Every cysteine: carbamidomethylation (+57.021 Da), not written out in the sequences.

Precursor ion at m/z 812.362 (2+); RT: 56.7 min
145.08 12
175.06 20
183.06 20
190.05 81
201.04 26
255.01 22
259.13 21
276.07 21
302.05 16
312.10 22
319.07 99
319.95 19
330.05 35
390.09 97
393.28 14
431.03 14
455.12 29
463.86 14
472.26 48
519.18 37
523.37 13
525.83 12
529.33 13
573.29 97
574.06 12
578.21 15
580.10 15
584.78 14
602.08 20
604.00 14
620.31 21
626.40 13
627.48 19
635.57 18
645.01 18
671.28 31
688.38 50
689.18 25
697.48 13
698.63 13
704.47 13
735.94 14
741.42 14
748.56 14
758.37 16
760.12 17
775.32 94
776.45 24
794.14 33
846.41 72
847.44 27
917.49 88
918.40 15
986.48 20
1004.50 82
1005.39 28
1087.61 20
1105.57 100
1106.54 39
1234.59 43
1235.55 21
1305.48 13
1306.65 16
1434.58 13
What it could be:
1. (ac)-M(ox)EAETSAASDTPVTR (prob. 99%)
Elemental formula: C64H106N18O29S | Backbone bonds with an ion: 13 of 14 | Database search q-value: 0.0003 | From protein: Universal stress protein (USP, A0A3Q7EEE3) | Protein positions: 1-15 | Taxon: Solanum lycopersicum | Neutral mass: 1622.709 Da
Peaks accounted for:
1105.57 → y11
319.07 → b2
390.09 → b3
573.29 → y5
775.32 → y7
917.49 → y9
1004.50 → y10
190.05 → b1
846.41 → y8
688.38 → y6
472.26 → y4
1234.59 → y12
1106.54 → y11 M+1
519.18 → b4
1005.39 → y10 M+1
847.44 → y8 M+1
776.45 → y7 M+1
276.07 → y2
1235.55 → y12 M+1
259.13 → y2-NH3
620.31 → b5
175.06 → y1
986.48 → y10-H2O
758.37 → y7-NH3
918.40 → y9 M+1
1434.58 → y14
1305.48 → y13

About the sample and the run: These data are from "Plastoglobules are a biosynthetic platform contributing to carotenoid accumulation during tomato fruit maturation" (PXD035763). Sample from Solanum lycopersicum. Plastoglobules were isolated from chloroplasts of mature green tomato fruit and chromoplasts of ripe red fruit. Their proteomes were compared to test whether chromoplast plastoglobules act as a carotenoid biosynthesis platform. Two independent biological replicates were analysed per plastid type. Sample details: strain: Micro-Tom; material: fruit plastoglobules. Proteolysis was carried out with trypsin. MS instrument: Orbitrap Exploris 480. Fragments were measured at unit resolution, so match them within 0.5 m/z.